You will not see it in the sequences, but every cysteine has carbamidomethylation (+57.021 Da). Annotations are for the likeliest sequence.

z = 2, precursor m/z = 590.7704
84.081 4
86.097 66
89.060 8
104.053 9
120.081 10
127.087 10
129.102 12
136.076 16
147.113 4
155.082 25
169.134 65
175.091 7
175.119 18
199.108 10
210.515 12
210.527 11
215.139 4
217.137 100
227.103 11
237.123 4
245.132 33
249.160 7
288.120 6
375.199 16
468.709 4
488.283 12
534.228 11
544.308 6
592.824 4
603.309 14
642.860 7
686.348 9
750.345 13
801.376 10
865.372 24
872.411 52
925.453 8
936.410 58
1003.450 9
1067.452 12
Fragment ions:
175.119: y_1
375.199: y_3
488.283: y_4
603.309: y_5
750.345: y_6
865.372: y_7
936.410: y_8
468.709: y_8^2
1067.452: y_9
534.228: y_9^2
245.132: b_2
686.348: y_6-CH4SO
801.376: y_7-CH4SO
872.411: y_8-CH4SO
1003.450: y_9-CH4SO
217.137: a_2
86.097: imm. L/I
104.053: imm. M
Sequence: IMADM[+15.9949]DIAER [0.99]
PTMs: oxidation on M5; Molecular formula: C47H81N13O18S2; Calculated mass: 1179.5264 Da; Precursor mass error: -0.1 ppm; Matched intensity: 65%; Cleavages seen: 8 of 9; From protein: General secretion pathway protein E (gspE, Q55155); Location: 292-301; Species: Synechocystis sp.; Precursor neutral mass: 1179.526 Da

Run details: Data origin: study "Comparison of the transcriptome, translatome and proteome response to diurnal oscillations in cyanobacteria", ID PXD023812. The origin of the sample is Synechocystis sp. PCC 6803 substr. GT-I. Recorded for this sample: strain: PCC 6803 substrain GT-I; material: cells; medium: BG-11; setting: turbidostat photobioreactor, artificial day-night light regime, 7% CO2. Digestion was done with trypsin. Instrument and fragmentation method: Q Exactive HF, HCD.